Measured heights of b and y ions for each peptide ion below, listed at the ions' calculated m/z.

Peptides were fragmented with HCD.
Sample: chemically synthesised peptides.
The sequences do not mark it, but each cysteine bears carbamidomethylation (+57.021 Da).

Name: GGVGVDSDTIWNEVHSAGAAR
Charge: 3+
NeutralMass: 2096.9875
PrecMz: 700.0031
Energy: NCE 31
ms2:
- [115.050, 3, "b2+"]
- [175.119, 14, "y1+"]
- [214.119, 35, "b3+"]
- [246.156, 6, "y2+"]
- [271.140, 82, "b4+"]
- [317.193, 3, "y3+"]
- [335.175, 10, "y7++"]
- [370.208, 20, "b5+"]
- [374.215, 18, "y4+"]
- [384.709, 3, "y8++"]
- [445.252, 19, "y5+"]
- [449.230, 3, "y9++"]
- [485.235, 5, "b6+"]
- [506.252, 17, "y10++"]
- [532.284, 55, "y6+"]
- [572.267, 2, "b7+"]
- [599.292, 71, "y11++"]
- [655.834, 24, "y12++"]
- [669.343, 75, "y7+"]
- [706.357, 31, "y13++"]
- [763.871, 23, "y14++"]
- [768.411, 34, "y8+"]
- [807.387, 46, "y15++"]
- [864.900, 100, "y16++"]
- [897.454, 26, "y9+"]
- [914.435, 15, "y17++"]
- [942.945, 52, "y18++"]
- [992.480, 3, "y19++"]
- [1011.497, 46, "y10+"]
- [1197.576, 65, "y11+"]
- [1310.660, 10, "y12+"]

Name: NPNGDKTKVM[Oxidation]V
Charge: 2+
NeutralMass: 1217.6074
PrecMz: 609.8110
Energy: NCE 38
ms2:
- [118.086, 20, "y1+"]
- [212.103, 100, "b2+"]
- [265.122, 98, "y2+"]
- [364.190, 27, "y3+"]
- [492.285, 32, "y4+"]
- [552.790, 80, "y10++"]
- [593.333, 48, "y5+"]
- [721.428, 35, "y6+"]
- [893.476, 69, "y8+"]
- [1007.519, 27, "y9+"]

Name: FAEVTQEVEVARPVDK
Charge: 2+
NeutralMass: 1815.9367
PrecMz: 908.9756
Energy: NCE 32
ms2:
- [147.113, 6, "y1+"]
- [219.113, 67, "b2+"]
- [262.140, 13, "y2+"]
- [348.155, 100, "b3+"]
- [447.224, 20, "b4+"]
- [458.261, 25, "y4+"]
- [506.793, 1, "y9++"]
- [548.271, 9, "b5+"]
- [571.314, 1, "y10++"]
- [614.362, 17, "y5+"]
- [635.344, 6, "y11++"]
- [676.330, 6, "b6+"]
- [685.399, 34, "y6+"]
- [685.867, 20, "y12++"]
- [735.402, 13, "y13++"]
- [784.468, 30, "y7+"]
- [799.923, 12, "y14++"]
- [805.373, 10, "b7+"]
- [835.441, 7, "y15++"]
- [835.923, 2, "b15++"]
- [904.441, 5, "b8+"]
- [913.510, 62, "y8+"]
- [1012.579, 58, "y9+"]
- [1033.484, 3, "b9+"]
- [1141.621, 55, "y10+"]
- [1203.589, 1, "b11+"]
- [1269.680, 40, "y11+"]
- [1359.690, 15, "b12+"]
- [1370.727, 87, "y12+"]
- [1469.796, 16, "y13+"]
- [1555.812, 2, "b14+"]
- [1598.838, 5, "y14+"]
- [1670.838, 4, "b15+"]

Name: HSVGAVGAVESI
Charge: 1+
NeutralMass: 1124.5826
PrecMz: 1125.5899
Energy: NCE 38
ms2:
- [225.098, 100, "b2+"]
- [324.167, 21, "b3+"]
- [381.188, 20, "b4+"]
- [452.225, 51, "b5+"]
- [551.294, 12, "b6+"]
- [608.315, 14, "b7+"]
- [679.352, 17, "b8+"]

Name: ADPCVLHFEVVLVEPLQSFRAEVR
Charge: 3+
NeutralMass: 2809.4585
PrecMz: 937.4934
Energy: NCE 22
ms2:
- [175.119, 10, "y1+"]
- [274.187, 55, "y2+"]
- [543.223, 36, "b5+"]
- [601.836, 17, "y10++"]
- [656.307, 37, "b6+"]
- [777.437, 12, "y6+"]
- [793.366, 32, "b7+"]
- [871.502, 20, "y15++"]
- [936.023, 41, "y16++"]
- [1009.557, 63, "y17++"]
- [1078.087, 100, "y18++"]
- [1134.629, 59, "y19++"]
- [1184.163, 17, "y20++"]
- [1269.146, 36, "b22++"]

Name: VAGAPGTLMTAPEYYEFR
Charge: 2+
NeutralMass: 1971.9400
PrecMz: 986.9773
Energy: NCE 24
ms2:
- [171.113, 3, "b2+"]
- [175.119, 1, "y1+"]
- [228.134, 13, "b3+"]
- [299.171, 11, "b4+"]
- [322.187, 4, "y2+"]
- [453.246, 1, "b6+"]
- [554.293, 3, "b7+"]
- [614.293, 3, "y4+"]
- [667.377, 7, "b8+"]
- [777.357, 2, "y5+"]
- [798.418, 5, "b9+"]
- [837.895, 100, "y14++"]
- [873.414, 5, "y15++"]
- [899.466, 3, "b10+"]
- [901.925, 3, "y16++"]
- [970.503, 6, "b11+"]
- [1003.452, 36, "y7+"]
- [1074.489, 16, "y8+"]
- [1175.537, 21, "y9+"]
- [1306.577, 22, "y10+"]
- [1419.661, 12, "y11+"]
- [1520.709, 4, "y12+"]
- [1577.730, 4, "y13+"]
- [1674.783, 23, "y14+"]
- [1802.842, 1, "y16+"]

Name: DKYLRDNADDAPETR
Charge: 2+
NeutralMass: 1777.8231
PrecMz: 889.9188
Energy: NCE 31
ms2:
- [175.119, 12, "y1+"]
- [244.129, 2, "b2+"]
- [276.167, 43, "y2+"]
- [405.209, 1, "y3+"]
- [407.193, 2, "b3+"]
- [502.262, 9, "y4+"]
- [520.277, 1, "b4+"]
- [546.259, 1, "b9++"]
- [573.299, 100, "y5+"]
- [603.773, 1, "b10++"]
- [630.284, 2, "y11++"]
- [639.291, 1, "b11++"]
- [676.378, 4, "b5+"]
- [686.826, 2, "y12++"]
- [688.326, 27, "y6+"]
- [752.339, 1, "b13++"]
- [768.358, 4, "y13++"]
- [791.405, 9, "b6+"]
- [803.353, 3, "y7+"]
- [832.405, 69, "y14++"]
- [874.390, 3, "y8+"]
- [905.448, 1, "b7+"]
- [976.485, 3, "b8+"]
- [988.433, 8, "y9+"]
- [1091.512, 21, "b9+"]
- [1103.460, 4, "y10+"]
- [1206.539, 42, "b10+"]
- [1259.561, 1, "y11+"]
- [1277.576, 5, "b11+"]
- [1374.628, 1, "b12+"]
- [1503.671, 8, "b13+"]
- [1604.719, 1, "b14+"]

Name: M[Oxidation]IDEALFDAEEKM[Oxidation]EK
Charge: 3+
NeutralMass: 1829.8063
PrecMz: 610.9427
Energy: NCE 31
ms2:
- [147.113, 17, "y1+"]
- [261.127, 35, "b2+"]
- [276.155, 7, "y2+"]
- [340.668, 6, "y5++"]
- [376.154, 17, "b3+"]
- [405.189, 7, "y6++"]
- [423.191, 19, "y3+"]
- [440.708, 46, "y7++"]
- [498.221, 23, "y8++"]
- [505.196, 8, "b4+"]
- [551.286, 20, "y4+"]
- [571.755, 56, "y9++"]
- [576.233, 20, "b5+"]
- [628.297, 53, "y10++"]
- [663.816, 44, "y11++"]
- [680.328, 24, "y5+"]
- [689.317, 10, "b6+"]
- [728.337, 29, "y12++"]
- [785.851, 100, "y13++"]
- [809.371, 21, "y6+"]
- [836.386, 1, "b7+"]
- [842.393, 14, "y14++"]
- [880.408, 25, "y7+"]
- [951.413, 2, "b8+"]
- [995.435, 38, "y8+"]
- [1142.503, 34, "y9+"]
- [1255.588, 7, "y10+"]
- [1326.625, 3, "y11+"]

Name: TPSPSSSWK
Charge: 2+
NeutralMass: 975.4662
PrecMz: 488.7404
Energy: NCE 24
ms2:
- [147.113, 23, "y1+"]
- [199.108, 41, "b2+"]
- [286.140, 14, "b3+"]
- [333.192, 6, "y2+"]
- [346.174, 7, "y6++"]
- [383.193, 6, "b4+"]
- [389.690, 42, "y7++"]
- [438.217, 100, "y8++"]
- [507.256, 10, "y4+"]
- [691.341, 40, "y6+"]
- [778.373, 37, "y7+"]

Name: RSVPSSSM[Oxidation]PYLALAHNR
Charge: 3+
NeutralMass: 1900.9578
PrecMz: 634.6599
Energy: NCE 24
ms2:
- [175.119, 6, "y1+"]
- [213.614, 6, "y3++"]
- [249.133, 4, "y4++"]
- [289.162, 15, "y2+"]
- [305.675, 10, "y5++"]
- [341.193, 11, "y6++"]
- [343.209, 24, "b3+"]
- [397.735, 14, "y7++"]
- [424.700, 12, "b8++"]
- [426.221, 30, "y3+"]
- [473.227, 14, "b9++"]
- [497.258, 61, "y4+"]
- [527.294, 12, "b5+"]
- [527.793, 84, "y9++"]
- [554.758, 37, "b10++"]
- [601.311, 14, "y10++"]
- [610.342, 61, "y5+"]
- [611.300, 37, "b11++"]
- [614.326, 40, "b6+"]
- [644.827, 6, "y11++"]
- [646.819, 40, "b12++"]
- [681.379, 100, "y6+"]
- [701.358, 27, "b7+"]
- [703.361, 7, "b13++"]
- [780.385, 11, "y14++"]
- [794.463, 54, "y7+"]
- [807.409, 6, "b15++"]
- [848.393, 97, "b8+"]
- [957.526, 11, "y8+"]
- [1054.579, 65, "y9+"]
- [1108.509, 16, "b10+"]
- [1221.593, 5, "b11+"]
- [1292.630, 4, "b12+"]